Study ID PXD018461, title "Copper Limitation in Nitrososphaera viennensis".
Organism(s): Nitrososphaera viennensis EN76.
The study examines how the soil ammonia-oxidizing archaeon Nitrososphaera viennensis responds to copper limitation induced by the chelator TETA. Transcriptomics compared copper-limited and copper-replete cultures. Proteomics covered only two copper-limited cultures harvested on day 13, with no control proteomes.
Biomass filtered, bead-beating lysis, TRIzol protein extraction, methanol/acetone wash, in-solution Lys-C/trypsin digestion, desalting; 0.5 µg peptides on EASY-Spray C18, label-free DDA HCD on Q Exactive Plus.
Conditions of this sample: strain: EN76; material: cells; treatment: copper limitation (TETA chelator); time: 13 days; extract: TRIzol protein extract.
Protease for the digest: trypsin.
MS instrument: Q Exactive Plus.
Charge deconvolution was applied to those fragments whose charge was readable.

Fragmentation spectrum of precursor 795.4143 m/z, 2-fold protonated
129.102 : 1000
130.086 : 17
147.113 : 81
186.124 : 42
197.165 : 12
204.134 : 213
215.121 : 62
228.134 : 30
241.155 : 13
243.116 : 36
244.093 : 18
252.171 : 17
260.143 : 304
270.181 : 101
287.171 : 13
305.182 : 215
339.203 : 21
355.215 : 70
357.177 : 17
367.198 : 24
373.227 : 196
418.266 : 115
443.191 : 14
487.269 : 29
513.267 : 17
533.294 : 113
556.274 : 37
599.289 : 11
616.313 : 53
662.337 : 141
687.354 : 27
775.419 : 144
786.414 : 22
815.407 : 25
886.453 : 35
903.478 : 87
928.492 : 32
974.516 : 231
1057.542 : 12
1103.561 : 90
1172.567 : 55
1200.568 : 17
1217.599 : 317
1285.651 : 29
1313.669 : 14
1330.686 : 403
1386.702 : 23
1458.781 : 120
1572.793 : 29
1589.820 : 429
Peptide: MKLNEAQIEDLTGK [99%]
Modified residues: none | Calculated monoisotopic mass: 1588.8131 Da | Precursor mass error: +0.6 ppm | Backbone bonds with an ion: 13 of 13 | Protein: Putative RNA polymerase subunit, Rpc34-like (NVIE_1757, A0A060HKH7) | Location: 1-14
Labelled peaks: 147.113 y1, 204.134 y2, 305.182 y3, 418.266 y4, 533.294 y5, 662.337 y6, 775.419 y7, 903.478 y8, 974.516 y9, 1103.561 y10, 1217.599 y11, 1330.686 y12, 1458.781 y13, 260.143 b2, 373.227 b3, 487.269 b4, 616.313 b5, 687.354 b6, 815.407 b7, 928.492 b8, 1057.542 b9, 1172.567 b10, 1285.651 b11, 1386.702 b12, 129.102 y1-18, 130.086 y1-17, 186.124 y2-18, 287.171 y3-18, 886.453 y8-17, 1200.568 y11-17, 1313.669 y12-17, 243.116 b2-17, 355.215 b3-18, 599.289 b5-17, 786.414 p-18(2+), 1589.820 p, 228.134 internal LN, 244.093 internal NE, 357.177 internal LNE, 443.191 internal NEAQ